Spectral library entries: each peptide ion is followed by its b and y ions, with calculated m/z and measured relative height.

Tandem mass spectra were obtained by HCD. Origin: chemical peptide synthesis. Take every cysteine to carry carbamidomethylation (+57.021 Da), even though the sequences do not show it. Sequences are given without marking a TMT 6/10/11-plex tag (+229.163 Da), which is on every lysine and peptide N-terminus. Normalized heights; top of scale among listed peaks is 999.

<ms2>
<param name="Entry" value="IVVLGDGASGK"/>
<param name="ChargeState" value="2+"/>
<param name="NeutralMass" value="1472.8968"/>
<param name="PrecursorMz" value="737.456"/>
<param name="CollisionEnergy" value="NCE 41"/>
<peakList>
  <Peak MZ="343.254" RelativeIntensity="999" label="b1"/>
  <Peak MZ="376.276" RelativeIntensity="140" label="y1"/>
  <Peak MZ="433.297" RelativeIntensity="200" label="y2"/>
  <Peak MZ="442.323" RelativeIntensity="909" label="b2"/>
  <Peak MZ="520.329" RelativeIntensity="220" label="y3"/>
  <Peak MZ="541.391" RelativeIntensity="490" label="b3"/>
  <Peak MZ="591.366" RelativeIntensity="60" label="y4"/>
  <Peak MZ="648.388" RelativeIntensity="410" label="y5"/>
  <Peak MZ="654.475" RelativeIntensity="120" label="b4"/>
  <Peak MZ="711.497" RelativeIntensity="30" label="b5"/>
  <Peak MZ="763.415" RelativeIntensity="70" label="y6"/>
  <Peak MZ="820.436" RelativeIntensity="220" label="y7"/>
  <Peak MZ="826.524" RelativeIntensity="90" label="b6"/>
  <Peak MZ="883.545" RelativeIntensity="30" label="b7"/>
  <Peak MZ="933.520" RelativeIntensity="140" label="y8"/>
  <Peak MZ="954.582" RelativeIntensity="20" label="b8"/>
  <Peak MZ="1032.589" RelativeIntensity="70" label="y9"/>
  <Peak MZ="1041.614" RelativeIntensity="10" label="b9"/>
  <Peak MZ="1131.657" RelativeIntensity="50" label="y10"/>
</peakList>
</ms2>

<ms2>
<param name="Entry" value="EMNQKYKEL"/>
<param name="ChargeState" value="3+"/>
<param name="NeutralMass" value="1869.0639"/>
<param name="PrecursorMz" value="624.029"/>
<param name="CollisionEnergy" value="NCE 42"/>
<peakList>
  <Peak MZ="359.213" RelativeIntensity="999" label="b1"/>
  <Peak MZ="490.253" RelativeIntensity="300" label="b2"/>
  <Peak MZ="545.310" RelativeIntensity="300" label="b5²⁺"/>
  <Peak MZ="569.865" RelativeIntensity="110" label="y5²⁺"/>
  <Peak MZ="604.296" RelativeIntensity="380" label="b3"/>
  <Peak MZ="618.402" RelativeIntensity="330" label="y3"/>
  <Peak MZ="626.842" RelativeIntensity="150" label="b6²⁺"/>
  <Peak MZ="633.895" RelativeIntensity="140" label="y6²⁺"/>
  <Peak MZ="690.916" RelativeIntensity="230" label="y7²⁺"/>
  <Peak MZ="732.355" RelativeIntensity="290" label="b4"/>
  <Peak MZ="756.436" RelativeIntensity="230" label="y8²⁺"/>
  <Peak MZ="781.466" RelativeIntensity="460" label="y4"/>
</peakList>
</ms2>

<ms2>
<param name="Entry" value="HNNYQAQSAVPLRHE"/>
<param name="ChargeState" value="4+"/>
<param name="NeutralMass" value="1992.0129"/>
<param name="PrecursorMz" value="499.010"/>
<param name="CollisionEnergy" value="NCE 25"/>
<peakList>
  <Peak MZ="148.060" RelativeIntensity="55" label="y1"/>
  <Peak MZ="241.140" RelativeIntensity="14" label="b2²⁺"/>
  <Peak MZ="298.161" RelativeIntensity="150" label="b3²⁺"/>
  <Peak MZ="326.182" RelativeIntensity="575" label="y5²⁺"/>
  <Peak MZ="375.716" RelativeIntensity="41" label="y6²⁺"/>
  <Peak MZ="379.693" RelativeIntensity="96" label="b4²⁺"/>
  <Peak MZ="443.722" RelativeIntensity="164" label="b5²⁺"/>
  <Peak MZ="454.751" RelativeIntensity="27" label="y8²⁺"/>
  <Peak MZ="479.241" RelativeIntensity="123" label="b6²⁺"/>
  <Peak MZ="518.780" RelativeIntensity="27" label="y9²⁺"/>
  <Peak MZ="543.270" RelativeIntensity="233" label="b7²⁺"/>
  <Peak MZ="554.305" RelativeIntensity="192" label="y4"/>
  <Peak MZ="586.786" RelativeIntensity="301" label="b8²⁺"/>
  <Peak MZ="595.315" RelativeIntensity="41" label="b3"/>
  <Peak MZ="618.328" RelativeIntensity="123" label="y11²⁺"/>
  <Peak MZ="622.305" RelativeIntensity="150" label="b9²⁺"/>
  <Peak MZ="651.357" RelativeIntensity="999" label="y5"/>
  <Peak MZ="671.839" RelativeIntensity="27" label="b10²⁺"/>
  <Peak MZ="699.860" RelativeIntensity="55" label="y12²⁺"/>
  <Peak MZ="750.426" RelativeIntensity="55" label="y6"/>
  <Peak MZ="758.378" RelativeIntensity="27" label="b4"/>
  <Peak MZ="886.437" RelativeIntensity="27" label="b5"/>
</peakList>
</ms2>

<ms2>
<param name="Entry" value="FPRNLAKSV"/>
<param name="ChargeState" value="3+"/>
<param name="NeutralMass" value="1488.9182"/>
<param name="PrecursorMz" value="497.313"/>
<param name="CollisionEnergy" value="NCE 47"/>
<peakList>
  <Peak MZ="118.086" RelativeIntensity="50" label="y1"/>
  <Peak MZ="205.118" RelativeIntensity="60" label="y2"/>
  <Peak MZ="315.700" RelativeIntensity="220" label="b3²⁺"/>
  <Peak MZ="372.721" RelativeIntensity="70" label="b4²⁺"/>
  <Peak MZ="377.239" RelativeIntensity="999" label="b1"/>
  <Peak MZ="464.782" RelativeIntensity="40" label="b6²⁺"/>
  <Peak MZ="474.291" RelativeIntensity="40" label="b2"/>
  <Peak MZ="508.824" RelativeIntensity="20" label="y7²⁺"/>
  <Peak MZ="557.351" RelativeIntensity="60" label="y8²⁺"/>
  <Peak MZ="562.376" RelativeIntensity="170" label="y3"/>
  <Peak MZ="630.393" RelativeIntensity="30" label="b3"/>
  <Peak MZ="633.413" RelativeIntensity="200" label="y4"/>
  <Peak MZ="744.435" RelativeIntensity="30" label="b4"/>
  <Peak MZ="746.497" RelativeIntensity="40" label="y5"/>
  <Peak MZ="857.519" RelativeIntensity="20" label="b5"/>
  <Peak MZ="860.540" RelativeIntensity="70" label="y6"/>
  <Peak MZ="928.557" RelativeIntensity="60" label="b6"/>
</peakList>
</ms2>

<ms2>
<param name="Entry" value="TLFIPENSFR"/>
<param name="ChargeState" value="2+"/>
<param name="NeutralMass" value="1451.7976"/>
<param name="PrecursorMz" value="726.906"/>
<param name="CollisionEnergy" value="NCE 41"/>
<peakList>
  <Peak MZ="175.119" RelativeIntensity="400" label="y1"/>
  <Peak MZ="322.187" RelativeIntensity="90" label="y2"/>
  <Peak MZ="331.218" RelativeIntensity="470" label="b1"/>
  <Peak MZ="409.219" RelativeIntensity="70" label="y3"/>
  <Peak MZ="444.302" RelativeIntensity="559" label="b2"/>
  <Peak MZ="505.259" RelativeIntensity="20" label="y8²⁺"/>
  <Peak MZ="523.262" RelativeIntensity="290" label="y4"/>
  <Peak MZ="591.370" RelativeIntensity="999" label="b3"/>
  <Peak MZ="652.305" RelativeIntensity="30" label="y5"/>
  <Peak MZ="704.454" RelativeIntensity="470" label="b4"/>
  <Peak MZ="749.358" RelativeIntensity="410" label="y6"/>
  <Peak MZ="862.442" RelativeIntensity="130" label="y7"/>
  <Peak MZ="930.550" RelativeIntensity="60" label="b6"/>
  <Peak MZ="1009.510" RelativeIntensity="150" label="y8"/>
  <Peak MZ="1044.593" RelativeIntensity="20" label="b7"/>
  <Peak MZ="1122.594" RelativeIntensity="120" label="y9"/>
  <Peak MZ="1131.625" RelativeIntensity="10" label="b8"/>
</peakList>
</ms2>

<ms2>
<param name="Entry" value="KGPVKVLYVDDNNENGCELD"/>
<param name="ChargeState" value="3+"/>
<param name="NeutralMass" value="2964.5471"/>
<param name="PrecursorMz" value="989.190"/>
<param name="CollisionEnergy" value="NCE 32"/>
<peakList>
  <Peak MZ="134.045" RelativeIntensity="110" label="y1"/>
  <Peak MZ="247.129" RelativeIntensity="187" label="y2"/>
  <Peak MZ="294.218" RelativeIntensity="77" label="b1²⁺"/>
  <Peak MZ="536.202" RelativeIntensity="99" label="y4"/>
  <Peak MZ="587.428" RelativeIntensity="165" label="b1"/>
  <Peak MZ="599.418" RelativeIntensity="296" label="b5²⁺"/>
  <Peak MZ="644.450" RelativeIntensity="66" label="b2"/>
  <Peak MZ="648.952" RelativeIntensity="417" label="b6²⁺"/>
  <Peak MZ="705.494" RelativeIntensity="823" label="b7²⁺"/>
  <Peak MZ="787.026" RelativeIntensity="823" label="b8²⁺"/>
  <Peak MZ="836.560" RelativeIntensity="758" label="b9²⁺"/>
  <Peak MZ="894.074" RelativeIntensity="944" label="b10²⁺"/>
  <Peak MZ="951.587" RelativeIntensity="922" label="b11²⁺"/>
  <Peak MZ="1008.608" RelativeIntensity="527" label="b12²⁺"/>
  <Peak MZ="1065.630" RelativeIntensity="670" label="b13²⁺"/>
  <Peak MZ="1130.151" RelativeIntensity="999" label="b14²⁺"/>
  <Peak MZ="1187.173" RelativeIntensity="230" label="b15²⁺"/>
  <Peak MZ="1215.683" RelativeIntensity="220" label="b16²⁺"/>
  <Peak MZ="1360.220" RelativeIntensity="88" label="b18²⁺"/>
</peakList>
</ms2>

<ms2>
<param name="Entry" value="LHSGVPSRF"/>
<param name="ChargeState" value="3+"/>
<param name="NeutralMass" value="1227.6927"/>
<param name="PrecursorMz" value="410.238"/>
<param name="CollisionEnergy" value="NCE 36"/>
<peakList>
  <Peak MZ="166.086" RelativeIntensity="50" label="y1"/>
  <Peak MZ="240.660" RelativeIntensity="470" label="b2²⁺"/>
  <Peak MZ="253.640" RelativeIntensity="110" label="y4²⁺"/>
  <Peak MZ="284.176" RelativeIntensity="230" label="b3²⁺"/>
  <Peak MZ="312.687" RelativeIntensity="240" label="b4²⁺"/>
  <Peak MZ="322.187" RelativeIntensity="30" label="y2"/>
  <Peak MZ="343.254" RelativeIntensity="639" label="b1"/>
  <Peak MZ="409.219" RelativeIntensity="250" label="y3"/>
  <Peak MZ="480.313" RelativeIntensity="330" label="b2"/>
  <Peak MZ="506.272" RelativeIntensity="999" label="y4"/>
  <Peak MZ="567.345" RelativeIntensity="130" label="b3"/>
  <Peak MZ="605.341" RelativeIntensity="50" label="y5"/>
  <Peak MZ="624.367" RelativeIntensity="250" label="b4"/>
  <Peak MZ="662.362" RelativeIntensity="160" label="y6"/>
  <Peak MZ="749.394" RelativeIntensity="130" label="y7"/>
</peakList>
</ms2>

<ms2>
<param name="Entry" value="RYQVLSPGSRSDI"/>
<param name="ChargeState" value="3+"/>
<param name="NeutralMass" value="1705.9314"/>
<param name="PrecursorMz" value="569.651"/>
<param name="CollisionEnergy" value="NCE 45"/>
<peakList>
  <Peak MZ="132.102" RelativeIntensity="125" label="y1"/>
  <Peak MZ="193.639" RelativeIntensity="361" label="b1²⁺"/>
  <Peak MZ="247.129" RelativeIntensity="83" label="y2"/>
  <Peak MZ="275.171" RelativeIntensity="166" label="b2²⁺"/>
  <Peak MZ="334.161" RelativeIntensity="28" label="y3"/>
  <Peak MZ="339.200" RelativeIntensity="999" label="b3²⁺"/>
  <Peak MZ="366.188" RelativeIntensity="250" label="y7²⁺"/>
  <Peak MZ="386.271" RelativeIntensity="194" label="b1"/>
  <Peak MZ="388.734" RelativeIntensity="500" label="b4²⁺"/>
  <Peak MZ="445.276" RelativeIntensity="486" label="b5²⁺"/>
  <Peak MZ="488.793" RelativeIntensity="736" label="b6²⁺"/>
  <Peak MZ="490.262" RelativeIntensity="28" label="y4"/>
  <Peak MZ="537.319" RelativeIntensity="83" label="b7²⁺"/>
  <Peak MZ="549.335" RelativeIntensity="846" label="b2"/>
  <Peak MZ="565.830" RelativeIntensity="458" label="b8²⁺"/>
  <Peak MZ="577.294" RelativeIntensity="97" label="y5"/>
  <Peak MZ="609.346" RelativeIntensity="166" label="b9²⁺"/>
  <Peak MZ="634.315" RelativeIntensity="541" label="y6"/>
  <Peak MZ="677.393" RelativeIntensity="375" label="b3"/>
  <Peak MZ="731.368" RelativeIntensity="819" label="y7"/>
  <Peak MZ="776.462" RelativeIntensity="278" label="b4"/>
  <Peak MZ="818.400" RelativeIntensity="763" label="y8"/>
  <Peak MZ="889.546" RelativeIntensity="97" label="b5"/>
  <Peak MZ="931.484" RelativeIntensity="222" label="y9"/>
  <Peak MZ="976.578" RelativeIntensity="125" label="b6"/>
  <Peak MZ="1030.553" RelativeIntensity="55" label="y10"/>
  <Peak MZ="1158.611" RelativeIntensity="28" label="y11"/>
</peakList>
</ms2>

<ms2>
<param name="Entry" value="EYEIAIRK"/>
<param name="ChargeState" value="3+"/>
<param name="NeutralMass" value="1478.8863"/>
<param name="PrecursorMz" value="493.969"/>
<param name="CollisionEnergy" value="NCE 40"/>
<peakList>
  <Peak MZ="266.692" RelativeIntensity="30" label="y2²⁺"/>
  <Peak MZ="323.234" RelativeIntensity="30" label="y3²⁺"/>
  <Peak MZ="358.753" RelativeIntensity="30" label="y4²⁺"/>
  <Peak MZ="359.213" RelativeIntensity="350" label="b1"/>
  <Peak MZ="376.276" RelativeIntensity="420" label="y1"/>
  <Peak MZ="415.295" RelativeIntensity="250" label="y5²⁺"/>
  <Peak MZ="479.816" RelativeIntensity="20" label="y6²⁺"/>
  <Peak MZ="522.276" RelativeIntensity="380" label="b2"/>
  <Peak MZ="532.377" RelativeIntensity="20" label="y2"/>
  <Peak MZ="552.816" RelativeIntensity="40" label="b7²⁺"/>
  <Peak MZ="561.348" RelativeIntensity="170" label="y7²⁺"/>
  <Peak MZ="651.319" RelativeIntensity="999" label="b3"/>
  <Peak MZ="716.498" RelativeIntensity="30" label="y4"/>
  <Peak MZ="764.403" RelativeIntensity="380" label="b4"/>
  <Peak MZ="829.582" RelativeIntensity="20" label="y5"/>
  <Peak MZ="835.440" RelativeIntensity="300" label="b5"/>
  <Peak MZ="948.524" RelativeIntensity="70" label="b6"/>
  <Peak MZ="958.625" RelativeIntensity="30" label="y6"/>
  <Peak MZ="1121.688" RelativeIntensity="30" label="y7"/>
</peakList>
</ms2>